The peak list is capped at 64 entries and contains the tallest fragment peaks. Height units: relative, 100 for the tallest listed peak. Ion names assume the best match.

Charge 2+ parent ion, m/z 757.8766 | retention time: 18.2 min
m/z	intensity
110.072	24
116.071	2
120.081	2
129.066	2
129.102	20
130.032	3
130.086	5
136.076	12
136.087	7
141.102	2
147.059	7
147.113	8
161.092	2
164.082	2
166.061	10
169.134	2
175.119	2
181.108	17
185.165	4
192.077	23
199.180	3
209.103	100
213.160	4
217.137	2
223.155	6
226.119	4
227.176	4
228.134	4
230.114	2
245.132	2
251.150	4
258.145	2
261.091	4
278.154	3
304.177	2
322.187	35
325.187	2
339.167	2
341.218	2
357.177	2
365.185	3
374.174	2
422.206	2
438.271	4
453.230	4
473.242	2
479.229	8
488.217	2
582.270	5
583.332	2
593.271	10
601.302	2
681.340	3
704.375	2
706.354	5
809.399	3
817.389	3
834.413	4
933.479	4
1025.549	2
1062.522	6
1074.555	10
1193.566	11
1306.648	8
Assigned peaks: y(1) +K = 147.113 | y(2) +M = 278.154 | y(3) +S = 365.185 | y(4) +G = 422.206 | y(5) +G = 479.229 | y(6) +N = 593.271 | y(7) +I = 706.354 | y(8) +Q = 834.413 | y(9) +V = 933.479 | y(10) +E = 1062.522 | y(11) +M = 1193.566 | y(12) +I = 1306.648 | b(2) +AH = 209.103 | b(3) +I = 322.187 | b(4) +M = 453.230 | b(5) +E = 582.270 | b(6) +V = 681.340 | b(7) +Q = 809.399 | y(1)-H2O = 129.102 | y(1)-NH3 = 130.086 | y(8)-NH3 = 817.389 | b(3)-H2O = 304.177 | a(2) = 181.108 | int(IM-CO) = 217.137 | int(HI-CO) = 223.155 | int(VQ) = 228.134 | int(IM) = 245.132 | int(HI) = 251.150 | int(ME) = 261.091 | int(EVQ-H2O) = 339.167 | int(VQI) = 341.218 | int(EVQ) = 357.177 | int(IME) = 374.174 | int(IMEV) = 473.242 | int(MEVQ) = 488.217 | Imm-H = 110.072
Match: AHIMEVQINGGSMK (0.99)
Mods: none
Chemical formula: C63H107N19O20S2
Matched intensity: 73%
Bond coverage: 12 of 13
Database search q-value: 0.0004
From protein: 60S ribosomal protein L3 (PF3D7_1027800, Q8IJC6)
Location: 173-186
Species: Plasmodium falciparum
Observed mass: 1513.739 Da
Residues the ladder does not order: A1-H2

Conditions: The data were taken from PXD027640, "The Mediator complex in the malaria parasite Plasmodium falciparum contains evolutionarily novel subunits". Taxonomy: Plasmodium falciparum 3D7. The sample: strain: 3D7; genotype: PfMed31 HA-tagged; treatment: bait: PfMed31-HA. Proteolytic enzyme: trypsin. Measured on Q Exactive.